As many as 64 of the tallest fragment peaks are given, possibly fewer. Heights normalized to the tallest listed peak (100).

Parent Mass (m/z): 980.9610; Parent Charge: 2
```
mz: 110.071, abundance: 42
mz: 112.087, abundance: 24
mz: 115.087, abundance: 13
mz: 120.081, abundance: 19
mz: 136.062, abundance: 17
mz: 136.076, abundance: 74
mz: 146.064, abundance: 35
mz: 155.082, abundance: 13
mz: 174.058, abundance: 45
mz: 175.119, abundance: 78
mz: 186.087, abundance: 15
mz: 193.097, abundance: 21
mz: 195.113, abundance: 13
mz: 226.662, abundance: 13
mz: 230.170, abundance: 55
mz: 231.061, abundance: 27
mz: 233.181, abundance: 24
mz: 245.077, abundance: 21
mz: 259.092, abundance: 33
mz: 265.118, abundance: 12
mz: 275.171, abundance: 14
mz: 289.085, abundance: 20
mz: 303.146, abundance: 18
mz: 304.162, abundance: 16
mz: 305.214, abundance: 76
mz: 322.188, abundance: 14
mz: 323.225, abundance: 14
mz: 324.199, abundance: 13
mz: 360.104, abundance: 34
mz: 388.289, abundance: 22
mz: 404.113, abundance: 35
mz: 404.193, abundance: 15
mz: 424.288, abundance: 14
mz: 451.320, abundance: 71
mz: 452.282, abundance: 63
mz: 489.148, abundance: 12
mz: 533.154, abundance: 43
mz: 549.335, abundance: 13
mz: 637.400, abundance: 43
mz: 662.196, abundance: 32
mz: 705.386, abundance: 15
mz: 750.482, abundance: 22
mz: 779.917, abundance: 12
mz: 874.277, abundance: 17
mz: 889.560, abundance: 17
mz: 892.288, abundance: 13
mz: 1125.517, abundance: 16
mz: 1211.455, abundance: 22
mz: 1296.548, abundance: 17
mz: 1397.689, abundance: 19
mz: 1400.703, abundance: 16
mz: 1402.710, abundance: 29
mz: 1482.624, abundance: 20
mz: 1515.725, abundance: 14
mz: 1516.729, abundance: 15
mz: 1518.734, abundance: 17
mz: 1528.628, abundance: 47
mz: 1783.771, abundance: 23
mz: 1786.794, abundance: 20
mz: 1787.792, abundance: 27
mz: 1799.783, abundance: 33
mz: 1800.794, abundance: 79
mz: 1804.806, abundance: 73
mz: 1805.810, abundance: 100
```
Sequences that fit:
#1 (ac)-MDDEEETYRLWK(tmtpro) (high)
Formula: C80[13C]7H130N18[15N]2O29S | Error: -6.8 ppm | Cleavages seen: 9 of 11 | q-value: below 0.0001 | Protein: DNA-directed RNA polymerases I, II, and III subunit RPABC1 (POLR2E, P19388) | Protein's organism: Homo sapiens | Precursor neutral mass: 1959.907 Da
Labelled peaks:
305.21,cleaved tag
136.08,Y immonium
451.32,y1
174.06,b1
637.40,y2
533.15,b4
146.06,a1
404.11,b3
360.10,int(DDE)
662.20,b5
112.09,R-NH3 immonium
750.48,y3
1211.46,b9
289.09,b2
874.28,b7-H2O
889.56,y4-NH3
892.29,b7
489.15,int(DDEE)

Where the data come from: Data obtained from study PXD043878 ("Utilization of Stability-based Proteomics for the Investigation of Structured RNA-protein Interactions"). The sample under study is from Homo sapiens. Experimental condition: strain: LNCaP; material: nuclear lysate. The proteins had been digested by trypsin. The measurements used Orbitrap Exploris 480 as the mass spectrometer and HCD for fragmentation.